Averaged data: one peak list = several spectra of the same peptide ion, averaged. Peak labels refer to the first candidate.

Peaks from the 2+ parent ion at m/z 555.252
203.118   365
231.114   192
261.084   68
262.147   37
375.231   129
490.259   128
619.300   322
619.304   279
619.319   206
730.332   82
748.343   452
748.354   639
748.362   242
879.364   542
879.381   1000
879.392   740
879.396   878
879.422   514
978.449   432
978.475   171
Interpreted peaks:
y2 262.147
y3 375.231
y4 490.259
y5 619.304
y6 748.343
y7 879.392
y8 978.449
b2 231.114
y6-H2O 730.332
a2 203.118
First choice: MVMEEDLSR (confidence 0.99)
PTMs: none
Chemical formula: C44H76N12O17S2
Calculated monoisotopic mass: 1108.4893 Da
Matched intensity: 38%
Protein's organism: Zea mays
Stretches of unproven order: S8-R9

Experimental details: This one is from Zea mays. The data were collected using CID fragmentation.